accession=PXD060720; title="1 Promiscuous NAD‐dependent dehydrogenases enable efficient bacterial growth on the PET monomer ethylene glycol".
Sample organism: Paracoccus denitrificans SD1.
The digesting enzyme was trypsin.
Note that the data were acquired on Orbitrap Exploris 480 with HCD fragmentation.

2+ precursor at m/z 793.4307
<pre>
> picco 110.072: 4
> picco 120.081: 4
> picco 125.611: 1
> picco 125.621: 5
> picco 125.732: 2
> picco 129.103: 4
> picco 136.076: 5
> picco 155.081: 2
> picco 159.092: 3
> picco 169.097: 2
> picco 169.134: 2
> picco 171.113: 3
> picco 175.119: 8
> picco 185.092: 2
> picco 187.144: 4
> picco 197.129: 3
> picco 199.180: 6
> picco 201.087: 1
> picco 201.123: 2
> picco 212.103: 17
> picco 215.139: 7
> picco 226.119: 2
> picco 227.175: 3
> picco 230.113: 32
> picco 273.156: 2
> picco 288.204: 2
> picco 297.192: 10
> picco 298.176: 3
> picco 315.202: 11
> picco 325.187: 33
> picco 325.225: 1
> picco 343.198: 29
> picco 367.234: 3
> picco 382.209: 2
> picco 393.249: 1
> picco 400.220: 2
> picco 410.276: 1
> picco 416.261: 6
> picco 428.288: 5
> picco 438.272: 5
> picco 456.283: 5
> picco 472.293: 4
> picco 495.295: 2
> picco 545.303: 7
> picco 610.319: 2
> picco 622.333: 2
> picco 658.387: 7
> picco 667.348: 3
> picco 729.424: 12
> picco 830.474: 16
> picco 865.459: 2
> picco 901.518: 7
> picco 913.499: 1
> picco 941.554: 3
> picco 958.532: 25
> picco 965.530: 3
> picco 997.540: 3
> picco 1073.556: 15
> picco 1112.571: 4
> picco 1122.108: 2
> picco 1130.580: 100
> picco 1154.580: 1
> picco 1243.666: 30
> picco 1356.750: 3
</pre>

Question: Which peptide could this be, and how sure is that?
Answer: GATLIGDGATALEQIR
Reliability: 99%

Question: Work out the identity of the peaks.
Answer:
175.12: y1
288.20: y2
416.26: y3
545.30: y4
658.39: y5
729.42: y6
830.47: y7
901.52: y8
958.53: y9
1073.56: y10
1130.58: y11
1243.67: y12
622.33: y12++
1356.75: y13
230.11: b3
343.20: b4
456.28: b5
1112.57: y11-H2O
212.10: b3-H2O
325.19: b4-H2O
438.27: b5-H2O
495.30: b6-H2O
610.32: b7-H2O
315.20: a4
428.29: a5
171.11: internal-IG
187.14: internal-TL-CO
197.13: internal-TL-H2O
199.18: internal-LI-CO
215.14: internal-TL
227.18: internal-LI

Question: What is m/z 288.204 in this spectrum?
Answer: It is y2 at m/z 288.204: the last 2 residues (IR), charge 1+.

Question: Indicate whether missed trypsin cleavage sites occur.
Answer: No missed sites.